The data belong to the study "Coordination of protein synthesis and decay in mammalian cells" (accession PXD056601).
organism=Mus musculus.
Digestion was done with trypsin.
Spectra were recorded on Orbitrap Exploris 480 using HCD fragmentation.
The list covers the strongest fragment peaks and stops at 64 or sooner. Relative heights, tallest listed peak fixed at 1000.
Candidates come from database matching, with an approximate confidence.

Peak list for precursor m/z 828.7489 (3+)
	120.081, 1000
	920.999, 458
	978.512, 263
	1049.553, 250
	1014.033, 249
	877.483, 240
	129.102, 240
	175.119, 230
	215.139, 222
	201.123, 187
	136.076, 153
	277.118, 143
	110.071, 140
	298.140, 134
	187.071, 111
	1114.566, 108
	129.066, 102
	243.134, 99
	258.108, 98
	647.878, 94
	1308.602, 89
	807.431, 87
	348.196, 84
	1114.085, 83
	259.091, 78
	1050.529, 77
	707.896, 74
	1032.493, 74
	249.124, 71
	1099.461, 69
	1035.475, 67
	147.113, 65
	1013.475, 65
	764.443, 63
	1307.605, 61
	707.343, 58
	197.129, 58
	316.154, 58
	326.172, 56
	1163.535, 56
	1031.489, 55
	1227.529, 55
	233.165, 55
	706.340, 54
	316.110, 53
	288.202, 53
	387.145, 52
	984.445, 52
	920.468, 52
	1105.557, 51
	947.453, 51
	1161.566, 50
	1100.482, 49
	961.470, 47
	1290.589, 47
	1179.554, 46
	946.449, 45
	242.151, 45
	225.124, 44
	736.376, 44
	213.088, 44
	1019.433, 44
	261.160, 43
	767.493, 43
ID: AGEEAADSPELPRDVVNVVFVDR, fairly high
Modified residues: none
Backbone bonds with an ion: 10 of 22
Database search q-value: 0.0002
Protein match: Ferredoxin-2, mitochondrial (Fdx2, Q9CPW2)
Location: 44-66
Observed mass: 2483.225 Da
Residues whose order the peaks leave open: A1-G2, P9-E10, P12-D22
Peak identities: 120.081 F immonium; 129.066 b2; 175.119 y1; 187.071 int(GE); 215.139 int(EL-28); 225.124 int(EL-18); 243.134 int(EL); 258.108 b3; 259.091 int(EE); 707.896 y12^2; 764.443 y13^2; 877.483 y15^2; 920.999 y16^2; 978.512 y17^2; 1014.033 y18^2; 1049.553 y19^2; 1105.557 y20-17^2; 1114.085 y20^2